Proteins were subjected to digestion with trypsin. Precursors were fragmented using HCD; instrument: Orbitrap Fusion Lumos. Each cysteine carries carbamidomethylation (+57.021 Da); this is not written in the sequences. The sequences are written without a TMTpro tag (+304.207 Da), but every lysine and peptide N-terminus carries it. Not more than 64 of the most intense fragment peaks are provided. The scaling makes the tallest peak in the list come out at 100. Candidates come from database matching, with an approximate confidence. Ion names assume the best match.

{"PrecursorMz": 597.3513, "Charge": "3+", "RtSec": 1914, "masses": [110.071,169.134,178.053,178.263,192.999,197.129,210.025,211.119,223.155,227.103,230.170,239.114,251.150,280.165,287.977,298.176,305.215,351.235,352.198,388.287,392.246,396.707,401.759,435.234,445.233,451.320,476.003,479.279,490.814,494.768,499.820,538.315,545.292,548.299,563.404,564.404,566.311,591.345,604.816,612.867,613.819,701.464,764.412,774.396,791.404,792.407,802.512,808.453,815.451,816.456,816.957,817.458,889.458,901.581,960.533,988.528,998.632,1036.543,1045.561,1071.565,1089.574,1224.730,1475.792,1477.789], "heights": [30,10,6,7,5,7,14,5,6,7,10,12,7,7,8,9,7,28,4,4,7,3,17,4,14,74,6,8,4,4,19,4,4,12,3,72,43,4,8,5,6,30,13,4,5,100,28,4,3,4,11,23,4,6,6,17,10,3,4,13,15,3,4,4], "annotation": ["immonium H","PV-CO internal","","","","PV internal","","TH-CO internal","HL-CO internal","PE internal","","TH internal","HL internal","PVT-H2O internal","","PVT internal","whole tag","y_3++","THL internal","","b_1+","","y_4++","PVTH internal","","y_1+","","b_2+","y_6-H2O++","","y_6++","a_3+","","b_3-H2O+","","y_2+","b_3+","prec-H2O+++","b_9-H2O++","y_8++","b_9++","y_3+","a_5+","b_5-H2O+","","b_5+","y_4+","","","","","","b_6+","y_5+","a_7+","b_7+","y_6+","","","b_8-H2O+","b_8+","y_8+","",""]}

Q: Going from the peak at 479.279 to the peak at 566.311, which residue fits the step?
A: They sit 87.032 apart, and that matches serine (S) (residue mass 87.032).

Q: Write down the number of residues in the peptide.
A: 11 residues long.

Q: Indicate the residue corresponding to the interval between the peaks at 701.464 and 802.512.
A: The gap equals 101.048 and corresponds to threonine (T), which has a residue mass of 101.048.

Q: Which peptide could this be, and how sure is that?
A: {"SSSPEPVTHLK": 0.99}

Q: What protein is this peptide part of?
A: Rho GTPase-activating protein 1 (Arhgap1, Q5FWK3), residues 49 to 59.